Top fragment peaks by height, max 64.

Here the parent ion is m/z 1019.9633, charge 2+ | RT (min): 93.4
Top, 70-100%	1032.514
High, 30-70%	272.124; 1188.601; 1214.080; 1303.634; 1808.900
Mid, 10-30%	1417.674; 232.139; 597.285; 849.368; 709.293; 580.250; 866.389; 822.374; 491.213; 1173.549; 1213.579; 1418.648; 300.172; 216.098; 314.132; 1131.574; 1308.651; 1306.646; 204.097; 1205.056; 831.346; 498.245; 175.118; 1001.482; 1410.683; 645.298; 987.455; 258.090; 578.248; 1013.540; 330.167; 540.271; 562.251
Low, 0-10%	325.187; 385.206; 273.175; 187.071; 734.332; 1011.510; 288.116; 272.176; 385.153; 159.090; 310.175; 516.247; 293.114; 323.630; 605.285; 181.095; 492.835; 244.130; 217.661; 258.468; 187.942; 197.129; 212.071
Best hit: AAEIGYEDPINPTYEATNA
Estimated probability: 0.90
Formula: C89H131N21O34
Precursor mass error: -2.3 ppm
From protein: Proline dehydrogenase 1, mitochondrial (PRODH, O43272)
Position in protein: 454-472
Neutral mass: 2037.912 Da
Stretches of unproven order: A1-E3, G5-Y6, P9-N11, P12-T17, N18-A19
Peak identities: 272.124 (b3), 849.368 (b8), 866.389 (y8), 1173.549 (b11), 204.097 (y2), 831.346 (b8-H2O), 385.206 (b4), 187.071 (y2-NH3), 734.332 (b7), 288.116 (y3-NH3), 605.285 (b6), 244.130 (a3)

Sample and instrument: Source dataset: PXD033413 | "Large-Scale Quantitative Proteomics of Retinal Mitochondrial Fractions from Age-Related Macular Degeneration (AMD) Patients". The sample originates from Homo sapiens. Protease used: trypsin. The peptides were measured on Orbitrap Fusion Lumos.